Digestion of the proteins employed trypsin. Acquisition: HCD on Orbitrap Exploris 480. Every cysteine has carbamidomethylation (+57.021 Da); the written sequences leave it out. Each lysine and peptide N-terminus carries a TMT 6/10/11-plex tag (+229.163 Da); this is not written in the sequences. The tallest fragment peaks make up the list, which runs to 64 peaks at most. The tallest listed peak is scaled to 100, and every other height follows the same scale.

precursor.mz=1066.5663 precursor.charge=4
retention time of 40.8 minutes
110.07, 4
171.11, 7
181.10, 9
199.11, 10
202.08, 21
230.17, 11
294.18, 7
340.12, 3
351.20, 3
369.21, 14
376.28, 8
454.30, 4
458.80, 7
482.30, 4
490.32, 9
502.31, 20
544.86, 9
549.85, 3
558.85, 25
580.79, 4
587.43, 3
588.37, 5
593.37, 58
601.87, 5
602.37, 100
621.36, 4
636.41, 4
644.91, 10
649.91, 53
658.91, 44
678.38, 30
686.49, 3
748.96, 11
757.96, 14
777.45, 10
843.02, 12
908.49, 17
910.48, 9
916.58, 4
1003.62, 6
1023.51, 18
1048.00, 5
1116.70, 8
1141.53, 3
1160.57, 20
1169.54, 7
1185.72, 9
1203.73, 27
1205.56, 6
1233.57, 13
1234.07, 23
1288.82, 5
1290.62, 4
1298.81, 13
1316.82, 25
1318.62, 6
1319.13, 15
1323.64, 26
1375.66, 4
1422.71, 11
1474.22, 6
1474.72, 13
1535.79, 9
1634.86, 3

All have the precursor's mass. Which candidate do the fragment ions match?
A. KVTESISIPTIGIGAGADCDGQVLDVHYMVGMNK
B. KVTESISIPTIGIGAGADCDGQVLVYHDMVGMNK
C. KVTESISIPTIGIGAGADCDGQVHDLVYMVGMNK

The peptide is KVTESISIPTIGIGAGADCDGQVLVYHDMVGMNK (B). The matched b and y ions number 29 for A, 33 for B and 28 for C.

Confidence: confident, 99%
Annotated peaks: 110.07 (imm. H); 171.11 (int. IG); 181.10 (int. PT-H2O); 199.11 (int. PT); 230.17 (cleaved tag); 369.21 (int. PTIG); 376.28 (y1); 458.80 (b4++); 482.30 (int. PTIGI); 490.32 (y2); 502.31 (b5++); 549.85 (b6-H2O++); 558.85 (b6++); 580.79 (y8++); 587.43 (b1); 593.37 (b7-H2O++); 602.37 (b7++); 621.36 (y3); 649.91 (b8-H2O++); 658.91 (b8++); 678.38 (y4); 686.49 (b2); 748.96 (b10-H2O++); 757.96 (b10++); 777.45 (y5); 843.02 (b12++); 908.49 (y6); 910.48 (y14++); 916.58 (b4); 1003.62 (b5); 1023.51 (y7); 1048.00 (y16++); 1116.70 (b6); 1160.57 (y8); 1169.54 (y19++); 1185.72 (b7-H2O); 1203.73 (b7); 1233.57 (y21++); 1234.07 (y21++ M+1); 1288.82 (a8); 1298.81 (b8-H2O); 1316.82 (b8); 1318.62 (y23++); 1319.13 (y23++ M+1); 1323.64 (y9); 1422.71 (y10); 1474.22 (y26++); 1474.72 (y26++ M+1); 1535.79 (y11); 1634.86 (y12)